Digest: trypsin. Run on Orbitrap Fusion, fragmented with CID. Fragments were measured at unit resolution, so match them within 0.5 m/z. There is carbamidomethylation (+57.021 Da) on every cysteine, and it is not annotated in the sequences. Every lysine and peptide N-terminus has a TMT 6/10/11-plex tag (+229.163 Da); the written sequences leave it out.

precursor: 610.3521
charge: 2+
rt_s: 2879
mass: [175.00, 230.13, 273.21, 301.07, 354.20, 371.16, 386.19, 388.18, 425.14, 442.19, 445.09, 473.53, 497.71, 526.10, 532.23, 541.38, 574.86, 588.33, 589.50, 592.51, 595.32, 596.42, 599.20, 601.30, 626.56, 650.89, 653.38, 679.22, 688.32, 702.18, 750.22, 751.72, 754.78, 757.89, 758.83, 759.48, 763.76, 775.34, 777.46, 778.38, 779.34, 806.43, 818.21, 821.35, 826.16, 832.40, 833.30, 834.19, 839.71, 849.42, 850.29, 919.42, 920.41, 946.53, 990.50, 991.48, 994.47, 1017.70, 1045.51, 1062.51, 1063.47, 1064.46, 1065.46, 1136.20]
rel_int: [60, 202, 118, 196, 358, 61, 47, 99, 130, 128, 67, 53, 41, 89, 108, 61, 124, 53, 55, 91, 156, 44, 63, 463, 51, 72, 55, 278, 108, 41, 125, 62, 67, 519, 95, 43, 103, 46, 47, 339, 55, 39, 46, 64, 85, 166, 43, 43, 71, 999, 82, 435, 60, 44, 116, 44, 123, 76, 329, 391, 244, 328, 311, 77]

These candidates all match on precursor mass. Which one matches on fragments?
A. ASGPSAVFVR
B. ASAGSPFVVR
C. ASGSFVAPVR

C, which is ASGSFVAPVR.

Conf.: confident
Ion assignments:
175.00: y1
273.21: a1
301.07: b1
371.16: y3
388.18: b2
425.14: y4-NH3
442.19: y4
445.09: b3
532.23: b4
541.38: y5
601.30: prec-H2O^2
679.22: b5
688.32: y6
775.34: y7
778.38: b6
779.34: b6 M+1
832.40: y8
833.30: y8 M+1
849.42: b7
850.29: b7 M+1
919.42: y9
920.41: y9 M+1
946.53: b8
1045.51: b9